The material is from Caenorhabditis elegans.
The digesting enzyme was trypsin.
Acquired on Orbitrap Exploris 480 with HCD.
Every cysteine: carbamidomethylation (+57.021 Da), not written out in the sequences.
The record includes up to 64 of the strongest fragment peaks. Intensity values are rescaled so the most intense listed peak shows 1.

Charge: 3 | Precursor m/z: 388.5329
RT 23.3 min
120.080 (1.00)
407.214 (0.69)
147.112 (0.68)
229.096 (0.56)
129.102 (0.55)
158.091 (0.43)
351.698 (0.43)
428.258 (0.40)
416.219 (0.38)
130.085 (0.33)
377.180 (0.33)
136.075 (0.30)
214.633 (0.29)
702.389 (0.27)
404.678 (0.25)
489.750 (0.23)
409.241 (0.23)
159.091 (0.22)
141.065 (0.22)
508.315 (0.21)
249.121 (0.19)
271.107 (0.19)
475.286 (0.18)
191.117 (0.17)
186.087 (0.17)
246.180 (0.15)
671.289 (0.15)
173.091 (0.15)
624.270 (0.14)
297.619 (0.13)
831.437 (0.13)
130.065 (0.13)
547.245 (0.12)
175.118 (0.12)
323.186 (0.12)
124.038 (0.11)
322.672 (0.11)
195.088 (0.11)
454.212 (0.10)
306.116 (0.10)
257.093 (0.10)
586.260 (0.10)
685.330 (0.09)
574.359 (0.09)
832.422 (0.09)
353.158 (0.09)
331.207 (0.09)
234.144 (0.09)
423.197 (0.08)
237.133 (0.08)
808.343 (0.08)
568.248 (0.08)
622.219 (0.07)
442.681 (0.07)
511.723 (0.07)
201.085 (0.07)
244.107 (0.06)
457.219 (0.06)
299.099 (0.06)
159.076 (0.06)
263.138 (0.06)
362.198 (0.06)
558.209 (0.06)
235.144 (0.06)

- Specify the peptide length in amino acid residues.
  It has 10 residues.

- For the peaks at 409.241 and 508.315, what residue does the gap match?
  The step is 99.074; valine (V) has residue mass 99.068 and matches it.

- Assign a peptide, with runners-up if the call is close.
  NAFEGHVYVK
ID confidence: confident, 99%
Other candidates: n/a

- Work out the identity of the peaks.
  m/z 120.080: Imm-F
m/z 129.102: y1-H2O
m/z 130.085: y1-NH3
m/z 136.075: Imm-Y
m/z 147.112: y1
m/z 158.091: a2
m/z 186.087: b2
m/z 195.088: internal GH
m/z 235.144: internal VY-CO
m/z 237.133: internal HV
m/z 246.180: y2
m/z 263.138: internal VY
m/z 323.186: y5^2
m/z 351.698: y6^2
m/z 407.214: y7-H2O^2
m/z 409.241: y3
m/z 416.219: y7^2
m/z 423.197: internal EGHV
m/z 457.219: internal GHVY
m/z 489.750: y8^2
m/z 508.315: y4
m/z 702.389: y6
m/z 831.437: y7

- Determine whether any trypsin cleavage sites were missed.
  No.